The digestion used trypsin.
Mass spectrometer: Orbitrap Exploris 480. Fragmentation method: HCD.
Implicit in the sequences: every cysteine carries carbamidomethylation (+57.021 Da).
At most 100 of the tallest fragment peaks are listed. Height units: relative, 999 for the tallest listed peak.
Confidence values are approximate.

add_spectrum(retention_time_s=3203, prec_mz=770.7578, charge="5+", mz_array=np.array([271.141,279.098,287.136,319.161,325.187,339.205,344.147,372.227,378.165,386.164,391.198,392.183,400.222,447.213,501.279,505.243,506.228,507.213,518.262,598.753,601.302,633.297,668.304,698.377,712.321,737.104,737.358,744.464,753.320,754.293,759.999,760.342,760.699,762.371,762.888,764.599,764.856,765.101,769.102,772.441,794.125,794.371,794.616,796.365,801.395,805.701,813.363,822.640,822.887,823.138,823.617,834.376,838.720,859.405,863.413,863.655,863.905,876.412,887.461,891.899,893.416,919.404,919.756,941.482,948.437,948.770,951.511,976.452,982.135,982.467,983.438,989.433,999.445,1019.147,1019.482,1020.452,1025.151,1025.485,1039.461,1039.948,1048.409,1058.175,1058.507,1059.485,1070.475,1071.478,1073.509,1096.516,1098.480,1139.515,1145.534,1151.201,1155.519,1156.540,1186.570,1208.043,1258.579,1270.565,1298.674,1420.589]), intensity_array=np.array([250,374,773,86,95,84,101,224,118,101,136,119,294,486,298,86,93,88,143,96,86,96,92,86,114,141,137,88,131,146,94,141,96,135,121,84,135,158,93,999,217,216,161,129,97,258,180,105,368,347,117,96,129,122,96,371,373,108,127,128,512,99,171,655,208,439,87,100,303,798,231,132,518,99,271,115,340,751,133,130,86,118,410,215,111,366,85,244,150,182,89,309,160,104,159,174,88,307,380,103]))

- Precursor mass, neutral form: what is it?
  3848.753 Da [(m/z − 1.00728) × 5].

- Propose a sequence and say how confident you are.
  1. TANLYDVETSELVHSLTGHDQELTHCCTHPTQR (prob. 0.99)

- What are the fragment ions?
  287.136 -> b3; 344.147 -> int DVE; 372.227 -> a4; 378.165 -> int YDV; 391.198 -> int NLY; 392.183 -> int LYD; 400.222 -> b4; 501.279 -> y4; 506.228 -> int NLYD; 507.213 -> int YDVE; 598.753 -> y9^2; 759.999 -> y19^3; 760.342 -> b7-NH3; 805.701 -> y20^3; 834.376 -> y13^2; 838.720 -> y21^3; 876.412 -> y22^3; 891.899 -> y14^2; 948.437 -> y24^3; 948.770 -> y24^3 M+1; 982.135 -> y25^3; 982.467 -> y25^3 M+1; 1025.151 -> y26^3; 1025.485 -> b19-H2O^2; 1039.461 -> y17^2; 1058.175 -> y27^3; 1058.507 -> y27^3 M+1; 1071.478 -> b28^3; 1096.516 -> y28^3; 1139.515 -> y19^2; 1208.043 -> y20^2

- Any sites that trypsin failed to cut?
  None present.

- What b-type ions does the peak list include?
  b3, b4 and b28.

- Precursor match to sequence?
  Theory gives m/z 770.7569; the error is then +1.1 ppm.